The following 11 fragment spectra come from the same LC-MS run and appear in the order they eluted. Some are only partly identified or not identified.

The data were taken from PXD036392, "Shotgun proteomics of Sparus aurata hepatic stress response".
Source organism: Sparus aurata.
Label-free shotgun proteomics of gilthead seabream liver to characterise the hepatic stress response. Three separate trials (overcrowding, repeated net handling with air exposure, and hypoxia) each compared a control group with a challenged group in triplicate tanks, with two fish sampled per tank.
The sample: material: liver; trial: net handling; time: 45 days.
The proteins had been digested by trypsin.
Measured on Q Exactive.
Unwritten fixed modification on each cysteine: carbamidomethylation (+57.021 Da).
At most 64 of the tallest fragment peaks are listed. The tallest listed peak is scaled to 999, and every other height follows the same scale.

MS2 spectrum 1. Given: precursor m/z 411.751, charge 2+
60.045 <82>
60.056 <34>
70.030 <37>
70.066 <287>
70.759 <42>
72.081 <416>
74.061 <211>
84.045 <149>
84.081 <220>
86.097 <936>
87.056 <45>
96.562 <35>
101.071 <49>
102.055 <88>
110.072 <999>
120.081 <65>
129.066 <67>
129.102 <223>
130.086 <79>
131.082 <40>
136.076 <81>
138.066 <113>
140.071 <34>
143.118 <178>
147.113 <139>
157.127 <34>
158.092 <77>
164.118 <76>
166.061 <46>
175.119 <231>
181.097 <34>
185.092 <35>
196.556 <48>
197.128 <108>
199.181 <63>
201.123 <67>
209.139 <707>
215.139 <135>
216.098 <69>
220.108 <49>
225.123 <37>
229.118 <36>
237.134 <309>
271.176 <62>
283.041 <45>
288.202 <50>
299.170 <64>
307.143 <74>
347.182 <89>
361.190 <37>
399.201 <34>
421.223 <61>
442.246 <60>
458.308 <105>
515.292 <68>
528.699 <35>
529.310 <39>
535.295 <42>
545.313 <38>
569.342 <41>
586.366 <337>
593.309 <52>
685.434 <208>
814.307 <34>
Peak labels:
y1 +R	175.12
y2 +L	288.20
y4 +GI	458.31
y5 +Q	586.37
y6 +V	685.43
b2 +HV	237.13
b5 +QGI	535.30
y1-NH3	158.09
y2-NH3	271.18
y5-NH3	569.34
b3-H2O	347.18
a2	209.14
int(QGI)	299.17
immonium V	72.08
immonium Q-NH3	84.05
immonium L/I	86.10
immonium Q	101.07
immonium H	110.07
Putative peptide: HVQGILR
ID confidence: moderate

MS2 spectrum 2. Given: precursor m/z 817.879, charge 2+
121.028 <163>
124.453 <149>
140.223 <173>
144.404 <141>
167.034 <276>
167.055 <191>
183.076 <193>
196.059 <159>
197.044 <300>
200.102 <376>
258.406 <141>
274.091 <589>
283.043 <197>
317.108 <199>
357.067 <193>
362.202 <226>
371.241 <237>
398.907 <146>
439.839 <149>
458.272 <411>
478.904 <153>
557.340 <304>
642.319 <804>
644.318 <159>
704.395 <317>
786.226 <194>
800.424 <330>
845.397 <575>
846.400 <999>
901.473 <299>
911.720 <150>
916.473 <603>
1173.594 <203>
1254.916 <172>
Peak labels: none made
Putative peptide: unknown

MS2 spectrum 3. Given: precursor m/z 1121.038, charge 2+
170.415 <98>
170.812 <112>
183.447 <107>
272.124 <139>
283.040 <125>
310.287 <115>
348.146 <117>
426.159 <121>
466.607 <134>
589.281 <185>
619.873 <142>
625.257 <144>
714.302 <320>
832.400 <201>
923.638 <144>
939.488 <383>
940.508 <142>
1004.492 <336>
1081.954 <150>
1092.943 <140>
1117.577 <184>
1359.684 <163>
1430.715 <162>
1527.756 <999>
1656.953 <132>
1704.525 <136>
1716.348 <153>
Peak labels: none made
Putative peptide: no reliable match

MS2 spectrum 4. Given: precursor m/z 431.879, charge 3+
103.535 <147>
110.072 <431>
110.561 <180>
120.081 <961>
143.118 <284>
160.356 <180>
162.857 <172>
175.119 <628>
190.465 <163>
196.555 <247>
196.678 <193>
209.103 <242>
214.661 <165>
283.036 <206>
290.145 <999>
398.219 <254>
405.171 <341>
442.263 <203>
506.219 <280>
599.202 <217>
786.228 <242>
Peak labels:
y1 +R	175.12
y2 +D	290.15
y3 +D	405.17
y4 +T	506.22
b3 +LFH	398.22
int(HA)	209.10
immonium H	110.07
immonium F	120.08
Putative peptide: LFHATFATDDR
ID confidence: high
Modified residues: none
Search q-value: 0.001

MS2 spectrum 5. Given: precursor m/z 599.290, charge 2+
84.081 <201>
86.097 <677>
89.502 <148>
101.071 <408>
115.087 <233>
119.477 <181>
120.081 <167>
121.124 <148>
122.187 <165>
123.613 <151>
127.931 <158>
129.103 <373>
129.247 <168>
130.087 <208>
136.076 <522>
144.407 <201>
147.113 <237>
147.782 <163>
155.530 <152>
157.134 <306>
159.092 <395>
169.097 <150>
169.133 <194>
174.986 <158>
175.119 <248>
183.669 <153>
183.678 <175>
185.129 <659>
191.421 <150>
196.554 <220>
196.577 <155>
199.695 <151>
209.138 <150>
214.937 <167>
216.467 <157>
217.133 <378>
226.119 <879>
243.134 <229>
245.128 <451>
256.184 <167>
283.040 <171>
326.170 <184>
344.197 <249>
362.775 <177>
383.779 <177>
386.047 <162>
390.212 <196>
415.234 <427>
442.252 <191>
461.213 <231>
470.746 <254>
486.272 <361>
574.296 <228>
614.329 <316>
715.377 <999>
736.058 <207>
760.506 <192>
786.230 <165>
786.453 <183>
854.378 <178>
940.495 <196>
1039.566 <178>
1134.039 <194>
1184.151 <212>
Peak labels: none made
Putative peptide: no reliable match

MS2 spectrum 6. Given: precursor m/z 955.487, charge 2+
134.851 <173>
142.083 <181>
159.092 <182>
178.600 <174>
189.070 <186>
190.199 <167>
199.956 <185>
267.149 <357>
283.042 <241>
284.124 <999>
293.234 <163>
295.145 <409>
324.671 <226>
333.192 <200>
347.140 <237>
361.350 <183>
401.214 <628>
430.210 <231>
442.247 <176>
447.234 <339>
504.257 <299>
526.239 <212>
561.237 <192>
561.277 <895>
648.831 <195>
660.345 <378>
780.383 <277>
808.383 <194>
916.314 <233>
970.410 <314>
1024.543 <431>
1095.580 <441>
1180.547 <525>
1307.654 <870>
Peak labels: none made
Putative peptide: not identified

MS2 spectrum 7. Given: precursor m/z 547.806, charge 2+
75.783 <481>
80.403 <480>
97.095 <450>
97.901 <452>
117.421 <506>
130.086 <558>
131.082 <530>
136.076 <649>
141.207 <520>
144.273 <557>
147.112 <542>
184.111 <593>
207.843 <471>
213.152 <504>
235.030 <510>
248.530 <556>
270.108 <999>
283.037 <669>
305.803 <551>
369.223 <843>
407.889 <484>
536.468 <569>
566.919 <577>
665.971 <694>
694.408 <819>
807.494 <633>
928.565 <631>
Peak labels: none made
Putative peptide: no reliable match

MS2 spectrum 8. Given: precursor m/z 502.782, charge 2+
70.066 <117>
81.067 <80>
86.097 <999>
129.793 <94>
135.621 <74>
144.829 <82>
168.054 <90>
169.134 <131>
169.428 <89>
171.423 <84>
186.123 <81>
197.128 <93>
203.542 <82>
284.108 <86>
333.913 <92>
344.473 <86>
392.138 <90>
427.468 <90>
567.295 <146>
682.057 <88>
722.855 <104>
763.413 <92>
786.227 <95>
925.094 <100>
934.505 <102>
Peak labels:
y4	567.30
y6 +PV	763.41
int(PV-CO)	169.13
int(PV)	197.13
immonium P	70.07
immonium L/I	86.10
Putative peptide: AGIPVYAWK
ID confidence: low

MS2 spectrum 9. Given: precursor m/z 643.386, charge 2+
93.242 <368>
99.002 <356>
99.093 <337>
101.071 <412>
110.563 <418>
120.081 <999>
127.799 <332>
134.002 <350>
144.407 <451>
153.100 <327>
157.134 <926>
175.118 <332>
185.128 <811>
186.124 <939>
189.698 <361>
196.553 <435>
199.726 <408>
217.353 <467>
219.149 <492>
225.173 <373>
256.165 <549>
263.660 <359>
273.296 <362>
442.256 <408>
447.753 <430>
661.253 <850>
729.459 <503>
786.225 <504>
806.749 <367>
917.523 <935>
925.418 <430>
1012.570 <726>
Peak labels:
y1 +R	175.12
y6	729.46
y8 +GM	917.52
b2 +AL	185.13
b3 +A	256.17
a2	157.13
immonium Q	101.07
Putative peptide: ALALGMQTLIVR
ID confidence: high
Modified residues: none
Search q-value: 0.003
Protein match: Solute carrier organic anion transporter family member (LOC115595510, A0A671Y4N4)
Protein positions: 568-579

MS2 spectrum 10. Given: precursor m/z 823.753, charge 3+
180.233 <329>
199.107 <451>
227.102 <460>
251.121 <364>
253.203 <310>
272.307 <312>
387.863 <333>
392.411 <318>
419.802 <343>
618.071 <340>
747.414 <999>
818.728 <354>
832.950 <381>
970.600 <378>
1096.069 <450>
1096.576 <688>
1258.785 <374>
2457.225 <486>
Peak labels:
y7	747.41
y15^2	832.95
y20^2	1096.07
a2	251.12
y20^2 isotope	1096.58
Putative peptide: FMPENSVGRPPYAYIPFSAGLR
ID confidence: low

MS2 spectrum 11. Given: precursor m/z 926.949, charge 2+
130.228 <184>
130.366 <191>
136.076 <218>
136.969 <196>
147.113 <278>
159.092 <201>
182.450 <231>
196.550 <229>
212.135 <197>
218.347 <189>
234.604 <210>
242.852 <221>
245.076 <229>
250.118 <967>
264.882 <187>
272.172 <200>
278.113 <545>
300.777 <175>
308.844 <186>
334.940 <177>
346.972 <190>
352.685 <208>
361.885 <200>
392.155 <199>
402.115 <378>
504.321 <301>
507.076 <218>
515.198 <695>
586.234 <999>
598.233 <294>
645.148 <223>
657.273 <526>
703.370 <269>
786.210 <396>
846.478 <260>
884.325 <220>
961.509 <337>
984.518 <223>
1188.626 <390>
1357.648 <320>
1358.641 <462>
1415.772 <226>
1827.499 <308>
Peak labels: none made
Putative peptide: no peptide assigned